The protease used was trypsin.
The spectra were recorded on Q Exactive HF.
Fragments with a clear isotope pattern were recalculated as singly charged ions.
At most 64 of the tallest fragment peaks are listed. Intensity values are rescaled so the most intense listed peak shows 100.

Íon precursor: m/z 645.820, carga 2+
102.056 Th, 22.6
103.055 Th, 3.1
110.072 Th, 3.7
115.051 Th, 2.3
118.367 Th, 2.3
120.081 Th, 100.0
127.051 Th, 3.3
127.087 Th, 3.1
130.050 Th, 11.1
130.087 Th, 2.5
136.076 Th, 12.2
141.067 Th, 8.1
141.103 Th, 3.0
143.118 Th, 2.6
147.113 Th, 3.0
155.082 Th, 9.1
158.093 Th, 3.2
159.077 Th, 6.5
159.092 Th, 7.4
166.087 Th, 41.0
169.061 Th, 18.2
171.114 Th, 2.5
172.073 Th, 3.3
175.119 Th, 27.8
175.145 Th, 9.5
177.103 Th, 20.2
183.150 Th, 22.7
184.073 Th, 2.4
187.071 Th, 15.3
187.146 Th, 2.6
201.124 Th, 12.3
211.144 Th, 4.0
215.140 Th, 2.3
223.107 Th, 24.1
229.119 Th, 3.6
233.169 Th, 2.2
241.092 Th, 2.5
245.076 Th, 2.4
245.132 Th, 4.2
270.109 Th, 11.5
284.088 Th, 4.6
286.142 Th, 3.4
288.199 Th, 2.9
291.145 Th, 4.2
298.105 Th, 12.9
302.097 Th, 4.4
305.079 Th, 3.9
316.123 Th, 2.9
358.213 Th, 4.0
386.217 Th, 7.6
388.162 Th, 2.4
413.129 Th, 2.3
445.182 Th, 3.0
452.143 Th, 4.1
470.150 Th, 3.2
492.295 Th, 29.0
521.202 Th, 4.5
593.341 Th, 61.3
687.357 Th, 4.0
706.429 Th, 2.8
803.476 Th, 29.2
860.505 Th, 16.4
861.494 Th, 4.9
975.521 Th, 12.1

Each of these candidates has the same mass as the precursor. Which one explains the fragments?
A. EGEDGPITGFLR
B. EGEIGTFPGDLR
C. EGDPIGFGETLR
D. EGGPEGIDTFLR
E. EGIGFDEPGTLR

Chosen: A (EGEDGPITGFLR).

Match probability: 0.99
Annotation: 175.119 (y1), 288.199 (y2), 492.295 (y4), 593.341 (y5), 706.429 (y6), 803.476 (y7), 860.505 (y8), 975.521 (y9), 187.071 (b2), 158.093 (y1-NH3), 169.061 (b2-H2O), 298.105 (b3-H2O), 413.129 (b4-H2O), 470.150 (b5-H2O), 102.056 (a1), 159.077 (a2), 127.087 (internal-GP-CO), 155.082 (internal-GP), 183.150 (internal-PI-CO), 187.146 (internal-IT-CO), 211.144 (internal-PI), 215.140 (internal-IT), 245.076 (internal-ED), 270.109 (internal-DGP), 284.088 (internal-GED-H2O), 302.097 (internal-GED), 120.081 (imm(F))